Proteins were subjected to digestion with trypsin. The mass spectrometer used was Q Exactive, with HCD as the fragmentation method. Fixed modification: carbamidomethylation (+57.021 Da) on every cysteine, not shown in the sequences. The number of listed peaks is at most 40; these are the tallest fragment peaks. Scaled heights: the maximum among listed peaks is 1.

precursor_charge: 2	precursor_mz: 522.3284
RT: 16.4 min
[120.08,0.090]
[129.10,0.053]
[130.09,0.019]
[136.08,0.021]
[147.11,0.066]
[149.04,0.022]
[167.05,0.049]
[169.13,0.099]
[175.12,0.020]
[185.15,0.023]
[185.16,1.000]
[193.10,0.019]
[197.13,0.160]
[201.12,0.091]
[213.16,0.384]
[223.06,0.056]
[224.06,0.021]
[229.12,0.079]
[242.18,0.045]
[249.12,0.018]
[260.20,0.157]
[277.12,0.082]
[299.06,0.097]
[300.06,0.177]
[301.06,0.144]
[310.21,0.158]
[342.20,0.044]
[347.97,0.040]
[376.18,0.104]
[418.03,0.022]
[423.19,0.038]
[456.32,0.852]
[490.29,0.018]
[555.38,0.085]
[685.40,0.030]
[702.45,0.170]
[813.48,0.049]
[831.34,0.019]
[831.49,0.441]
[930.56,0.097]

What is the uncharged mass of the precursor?
It is 1042.642 Da, since (m/z − 1.00728) × 2 gives that value.

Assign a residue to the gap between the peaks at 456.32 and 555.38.
The distance between the peaks is 99.06, which fits the residue mass of valine (V), 99.07.

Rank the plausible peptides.
IVEFVPVLK (99%)

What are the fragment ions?
147.11 (y1+), 260.20 (y2+), 456.32 (y4+), 555.38 (y5+), 702.45 (y6+), 831.49 (y7+), 930.56 (y8+), 213.16 (b2+), 342.20 (b3+), 129.10 (y1-H2O+), 130.09 (y1-NH3+), 242.18 (y2-H2O+), 813.48 (y7-H2O+), 185.16 (a2+), 169.13 (internal VP-CO), 197.13 (internal VP), 201.12 (internal VE-CO), 229.12 (internal VE), 249.12 (internal EF-CO), 277.12 (internal EF), 310.21 (internal PVL), 376.18 (internal VEF), 120.08 (imm. F)

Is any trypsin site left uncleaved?
There are none.

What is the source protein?
Uncharacterized protein (DDB_G0273247, Q557C7, Dictyostelium discoideum), residues 1394 to 1402.